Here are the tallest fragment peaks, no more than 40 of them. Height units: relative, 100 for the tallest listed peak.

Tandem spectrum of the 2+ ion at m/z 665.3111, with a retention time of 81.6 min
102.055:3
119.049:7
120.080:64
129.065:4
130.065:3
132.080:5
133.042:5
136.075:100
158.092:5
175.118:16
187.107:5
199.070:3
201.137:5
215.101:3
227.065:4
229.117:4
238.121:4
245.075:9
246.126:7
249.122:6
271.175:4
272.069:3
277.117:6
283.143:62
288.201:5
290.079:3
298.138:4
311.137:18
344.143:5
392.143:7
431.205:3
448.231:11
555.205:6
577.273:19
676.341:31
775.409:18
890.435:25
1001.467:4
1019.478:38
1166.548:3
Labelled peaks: 175.118 = y1+ +R | 288.201 = y2+ +L | 448.231 = y3+ +C(cam) | 577.273 = y4+ +E | 676.341 = y5+ +V | 775.409 = y6+ +V | 890.435 = y7+ +D | 1019.478 = y8+ +E | 1166.548 = y9+ +F | 311.137 = b2+ +YF | 555.205 = b4+ +ED | 158.092 = y1-NH3+ | 271.175 = y2-NH3+ | 431.205 = y3-NH3+ | 1001.467 = y8-H2O+ | 283.143 = a2+ | 187.107 = int(DV-CO) | 215.101 = int(DV) | 227.065 = int(ED-H2O) | 229.117 = int(VE) | 245.075 = int(ED) | 249.122 = int(FE-CO) | 272.069 = int(EC(cam)-H2O) | 277.117 = int(FE) | 290.079 = int(EC(cam)) | 344.143 = int(EDV) | 392.143 = int(FED) | 102.055 = E immonium | 120.080 = F immonium | 133.042 = C(cam) immonium | 136.075 = Y immonium
Candidate peptides:
#1 YFEDVVEC(cam)LR (confident)
Modified residues: carbamidomethylation on C8 | Elemental formula: C59H88N14O19S | Calculated monoisotopic mass: 1328.6071 Da | Mass error: +0.4 ppm | Share of listed intensity explained: 92% | Backbone bonds with an ion: 9 of 9 | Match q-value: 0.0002 | Protein: Bm3368, isoform a (Bm3368, A0A0J9XWM0) | Position in protein: 842-851 | Measured neutral mass: 1328.608 Da | Order taken from the database: none

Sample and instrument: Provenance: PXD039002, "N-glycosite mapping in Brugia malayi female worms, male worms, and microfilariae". The origin of the sample is Brugia malayi. Sample details: material: microfilariae; time: microfilariae; treatment: PNGase F deglycosylation in 18O water; extract: total tryptic peptides (no enrichment). Digestion of the proteins employed trypsin. The instrument in this experiment was Q Exactive; ions were fragmented by HCD.